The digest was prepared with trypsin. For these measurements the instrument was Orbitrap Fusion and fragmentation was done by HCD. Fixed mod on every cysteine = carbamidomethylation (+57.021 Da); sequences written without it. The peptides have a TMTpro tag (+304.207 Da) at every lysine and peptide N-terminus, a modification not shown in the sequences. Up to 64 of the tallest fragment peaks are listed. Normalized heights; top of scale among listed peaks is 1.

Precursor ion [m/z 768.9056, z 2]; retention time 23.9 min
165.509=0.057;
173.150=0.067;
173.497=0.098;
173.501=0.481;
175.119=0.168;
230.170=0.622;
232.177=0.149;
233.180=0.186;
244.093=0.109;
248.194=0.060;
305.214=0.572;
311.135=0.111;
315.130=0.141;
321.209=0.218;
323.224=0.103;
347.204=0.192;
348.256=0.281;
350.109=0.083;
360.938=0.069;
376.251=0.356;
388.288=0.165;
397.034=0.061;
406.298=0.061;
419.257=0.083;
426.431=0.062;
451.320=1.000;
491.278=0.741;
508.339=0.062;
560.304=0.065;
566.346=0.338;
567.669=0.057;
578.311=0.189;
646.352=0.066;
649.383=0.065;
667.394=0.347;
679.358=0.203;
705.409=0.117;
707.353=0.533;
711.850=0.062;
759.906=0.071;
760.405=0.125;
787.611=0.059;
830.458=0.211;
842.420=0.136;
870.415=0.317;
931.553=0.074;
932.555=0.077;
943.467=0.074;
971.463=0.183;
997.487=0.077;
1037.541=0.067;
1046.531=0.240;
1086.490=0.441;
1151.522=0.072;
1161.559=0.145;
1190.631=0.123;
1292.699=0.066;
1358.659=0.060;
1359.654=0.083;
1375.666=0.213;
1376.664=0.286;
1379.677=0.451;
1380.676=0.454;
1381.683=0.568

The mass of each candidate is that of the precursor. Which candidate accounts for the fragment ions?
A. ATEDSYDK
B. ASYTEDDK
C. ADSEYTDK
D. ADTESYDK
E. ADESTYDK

The answer is C. Looking at matched b and y ions, we get 6 for A, 6 for B, 13 for C, 8 for D and 10 for E.

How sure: 99%
Annotation: intact tag = 305.214, a1 = 348.256, b1 = 376.251, y1 = 451.320, b2 = 491.278, b3-H2O = 560.304, y2 = 566.346, b3 = 578.311, y3-H2O = 649.383, y3 = 667.394, a4 = 679.358, b4 = 707.353, p-H2O^2 = 759.906, p-H2O^2 13C = 760.405, y4 = 830.458, a5 = 842.420, b5 = 870.415, a6 = 943.467, b6 = 971.463, y6 = 1046.531, b7 = 1086.490, y7 = 1161.559